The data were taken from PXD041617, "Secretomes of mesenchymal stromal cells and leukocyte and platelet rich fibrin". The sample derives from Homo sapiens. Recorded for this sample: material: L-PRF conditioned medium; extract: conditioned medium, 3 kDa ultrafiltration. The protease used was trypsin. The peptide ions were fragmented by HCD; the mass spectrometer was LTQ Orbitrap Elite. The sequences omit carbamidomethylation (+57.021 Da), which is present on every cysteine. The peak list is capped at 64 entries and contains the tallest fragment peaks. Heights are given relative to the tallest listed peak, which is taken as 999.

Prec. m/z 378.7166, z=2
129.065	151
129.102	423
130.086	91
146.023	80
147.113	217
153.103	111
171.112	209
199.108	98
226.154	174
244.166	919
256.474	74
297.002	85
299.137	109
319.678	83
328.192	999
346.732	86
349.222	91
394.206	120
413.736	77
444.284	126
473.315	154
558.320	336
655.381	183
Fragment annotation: y1 (147.113) | y2 (244.166) | y4 (444.284) | y5 (558.320) | y6 (655.381) | y6++ (328.192) | b2 (199.108) | y1-H2O (129.102) | y1-NH3 (130.086) | y2-H2O (226.154) | y6-NH3++ (319.678) | a2 (171.112) | int PNS (299.137)
Best match: TPNSIPK (confidence 99%)
PTMs: none
Molecular formula: C33H57N9O11
Precursor mass error: +1.2 ppm
Backbone bonds with an ion: 5 of 6
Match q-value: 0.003
Taxon: Homo sapiens
Specificity: one end was not made by the enzyme
Order taken from the database: S4-I5